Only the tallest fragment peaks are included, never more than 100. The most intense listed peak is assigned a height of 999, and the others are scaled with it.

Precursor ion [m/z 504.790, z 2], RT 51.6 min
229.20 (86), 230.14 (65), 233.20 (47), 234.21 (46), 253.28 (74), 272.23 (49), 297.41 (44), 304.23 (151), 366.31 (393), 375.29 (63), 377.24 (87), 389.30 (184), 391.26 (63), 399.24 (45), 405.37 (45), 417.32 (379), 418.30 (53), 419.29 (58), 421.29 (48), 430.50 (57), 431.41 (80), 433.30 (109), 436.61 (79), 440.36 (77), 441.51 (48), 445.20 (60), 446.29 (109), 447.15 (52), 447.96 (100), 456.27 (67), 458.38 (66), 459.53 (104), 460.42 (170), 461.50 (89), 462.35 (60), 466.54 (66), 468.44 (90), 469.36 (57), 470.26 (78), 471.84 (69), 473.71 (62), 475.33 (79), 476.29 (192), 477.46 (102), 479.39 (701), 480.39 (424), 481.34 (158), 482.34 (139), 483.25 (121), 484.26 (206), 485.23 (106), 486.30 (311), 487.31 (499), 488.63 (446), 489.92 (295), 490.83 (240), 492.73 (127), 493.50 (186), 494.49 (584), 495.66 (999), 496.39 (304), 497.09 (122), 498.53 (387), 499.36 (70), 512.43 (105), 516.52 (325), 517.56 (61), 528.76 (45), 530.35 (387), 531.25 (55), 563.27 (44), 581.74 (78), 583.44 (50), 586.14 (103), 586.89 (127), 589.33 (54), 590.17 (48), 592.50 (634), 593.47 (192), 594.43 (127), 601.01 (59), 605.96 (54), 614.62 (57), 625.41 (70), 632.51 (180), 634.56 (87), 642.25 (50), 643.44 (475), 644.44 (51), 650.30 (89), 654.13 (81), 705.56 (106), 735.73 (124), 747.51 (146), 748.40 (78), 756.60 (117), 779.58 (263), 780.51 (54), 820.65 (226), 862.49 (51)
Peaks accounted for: 253.28 (y2 +PH) | 366.31 (y3 +L) | 479.39 (y4 +I) | 592.50 (y5 +I) | 705.56 (y6 +I) | 820.65 (y7 +D) | 304.23 (b3 +TSD) | 417.32 (b4 +I) | 530.35 (b5 +I) | 643.44 (b6 +I) | 756.60 (b7 +L) | 399.24 (b4-H2O) | 512.43 (b5-H2O) | 625.41 (b6-H2O) | 389.30 (a4) | 495.66 (p-H2O++) | 418.30 (b4 M+1) | 531.25 (b5 M+1) | 593.47 (y5 M+1) | 644.44 (b6 M+1)
Proposed sequence: TSDIIILPH (confidence 98%)
Chemical formula: C46H77N11O14
Calculated monoisotopic mass: 1007.5651 Da
Share of listed intensity explained: 35%
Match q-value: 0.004
From protein: Metal transporter CNNM2 (Cnnm2, Q3TWN3)
Observed mass: 1007.565 Da
Cleavage: one end was not made by the enzyme

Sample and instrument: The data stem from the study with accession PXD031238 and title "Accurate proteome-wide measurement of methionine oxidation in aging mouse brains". The specimen is from Mus musculus. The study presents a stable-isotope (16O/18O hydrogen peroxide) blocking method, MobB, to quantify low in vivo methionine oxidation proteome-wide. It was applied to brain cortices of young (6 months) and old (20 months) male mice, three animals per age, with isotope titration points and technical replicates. The sample: strain: C57BL/6; material: brain cortex. Cleaved with trypsin. The fragmentation method was CID, and the measurements were made on Orbitrap Fusion Lumos. The fragment scans are low resolution (about ±0.5 m/z).